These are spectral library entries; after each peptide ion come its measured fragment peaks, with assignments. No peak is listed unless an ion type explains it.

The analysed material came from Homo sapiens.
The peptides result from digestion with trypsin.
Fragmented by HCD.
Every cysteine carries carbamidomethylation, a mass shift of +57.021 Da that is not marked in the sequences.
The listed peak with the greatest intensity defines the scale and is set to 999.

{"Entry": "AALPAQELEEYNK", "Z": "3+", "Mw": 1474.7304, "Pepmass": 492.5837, "mzs": [101.071, 102.055, 115.087, 129.102, 130.086, 136.076, 143.081, 147.113, 256.165, 261.155, 297.156, 424.219, 426.197, 535.251, 539.281, 553.261, 610.793, 664.292, 681.356, 682.303, 795.384, 924.432, 1052.490, 1123.530], "intensities": [351, 805, 392, 999, 422, 854, 335, 783, 202, 491, 532, 305, 474, 133, 256, 432, 165, 250, 169, 720, 263, 330, 133, 173], "annotation": ["imm(Q)", "imm(E)", "a2+", "y1-H2O+", "y1-NH3+", "imm(Y)", "b2+", "y1+", "b3+", "y2+", "int(PAQ)", "y3+", "int(PAQE)", "y4-H2O+", "int(PAQEL)", "y4+", "y10++", "y5-H2O+", "b7+", "y5+", "y6+", "y7+", "y8+", "y9+"]}
Confidence in the match: almost certain, 99%

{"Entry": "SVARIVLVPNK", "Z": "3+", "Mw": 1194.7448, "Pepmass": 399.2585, "mzs": [129.103, 130.087, 147.113, 159.113, 184.109, 185.166, 187.109, 212.104, 213.161, 228.147, 244.130, 261.158, 340.200, 341.183, 358.210, 414.248, 440.302, 457.276, 499.337, 505.331, 527.332, 554.863, 570.362, 598.407, 626.399, 711.491, 739.485], "intensities": [343, 140, 231, 999, 39, 81, 130, 256, 91, 38, 75, 263, 58, 122, 727, 146, 61, 82, 70, 392, 147, 36, 52, 49, 152, 80, 200], "annotation": ["y1-H2O+", "y1-NH3+", "y1+", "a2+", "int(PN-CO)", "int(IV-CO)", "b2+", "int(PN)", "int(IV)", "int(AR)", "y2-NH3+", "y2+", "y3-H2O+", "y3-NH3+", "y3+", "b4+", "int(VARI)", "y4+", "a5+", "y9++", "b5+", "y10++", "y5+", "a6+", "b6+", "a7+", "b7+"]}
Confidence in the match: almost certain, 99%

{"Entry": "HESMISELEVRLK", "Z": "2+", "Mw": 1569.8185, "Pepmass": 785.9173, "mzs": [102.055, 110.071, 129.102, 130.087, 147.112, 217.082, 239.114, 249.098, 267.109, 336.134, 354.141, 416.304, 467.177, 485.181, 515.367, 570.272, 598.264, 656.332, 757.495, 776.909, 886.542, 973.567, 1086.653], "intensities": [44, 902, 35, 38, 87, 30, 361, 120, 999, 53, 172, 38, 47, 166, 124, 74, 161, 41, 95, 134, 84, 333, 225], "annotation": ["imm(E)", "imm(H)", "y1-H2O+", "y1-NH3+", "y1+", "int(ES)", "a2+", "b2-H2O+", "b2+", "b3-H2O+", "b3+", "y3+", "b4-H2O+", "b4+", "y4+", "a5+", "b5+", "b11++", "y6+", "prec-H2O++", "y7+", "y8+", "y9+"]}
Confidence in the match: almost certain, 99%